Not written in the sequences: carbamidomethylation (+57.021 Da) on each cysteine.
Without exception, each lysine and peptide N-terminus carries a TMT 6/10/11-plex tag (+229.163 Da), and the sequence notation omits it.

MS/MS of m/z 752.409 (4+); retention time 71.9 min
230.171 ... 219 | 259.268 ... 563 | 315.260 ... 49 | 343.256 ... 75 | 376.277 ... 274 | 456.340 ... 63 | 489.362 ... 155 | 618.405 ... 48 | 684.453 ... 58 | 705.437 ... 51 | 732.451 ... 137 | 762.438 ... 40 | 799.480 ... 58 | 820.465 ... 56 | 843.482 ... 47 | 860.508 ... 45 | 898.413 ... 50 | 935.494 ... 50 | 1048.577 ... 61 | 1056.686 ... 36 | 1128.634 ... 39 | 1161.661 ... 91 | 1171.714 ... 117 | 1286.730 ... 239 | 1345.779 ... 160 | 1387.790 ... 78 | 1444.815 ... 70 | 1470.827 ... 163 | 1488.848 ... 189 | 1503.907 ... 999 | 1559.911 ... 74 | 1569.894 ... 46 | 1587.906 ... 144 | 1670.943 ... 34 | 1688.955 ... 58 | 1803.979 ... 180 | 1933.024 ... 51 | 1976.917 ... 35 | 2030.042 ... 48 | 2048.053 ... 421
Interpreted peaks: {"230.17": "cleaved tag", "376.28": "y1", "489.36": "y2", "618.41": "y3", "732.45": "y4", "843.48": "y5-NH3", "860.51": "y5", "1056.69": "b6", "1171.71": "b7", "1286.73": "b8", "1387.79": "b9", "1470.83": "b10-H2O", "1488.85": "b10", "1559.91": "a11", "1569.89": "b11-H2O", "1587.91": "b11", "1670.94": "b12-H2O", "1688.96": "b12", "1803.98": "b13", "1933.02": "b14", "2030.04": "b15-H2O", "2048.05": "b15"}
Shortlist:
1. GLGIEKDDTTVTDEDVQNELK | 0.99
Mods: only the fixed ones; Monoisotopic mass: 3005.6013 Da; Explained intensity: 52%; Bonds covered: 15 of 20; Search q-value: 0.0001; From protein: Trigger factor (tig, P80698); Residues: 123-143; Species: Bacillus subtilis

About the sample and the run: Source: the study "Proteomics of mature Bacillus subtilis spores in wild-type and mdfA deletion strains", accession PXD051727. Sampled organism(s): Bacillus subtilis PY79. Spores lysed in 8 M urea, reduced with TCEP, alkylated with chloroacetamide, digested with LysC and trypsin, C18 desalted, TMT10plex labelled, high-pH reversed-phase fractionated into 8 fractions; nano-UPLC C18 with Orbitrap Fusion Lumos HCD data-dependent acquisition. The sample: strain: PY79; material: mature spores; extract: high pH reversed-phase peptide fraction; fraction: 3. The peptides result from digestion with trypsin.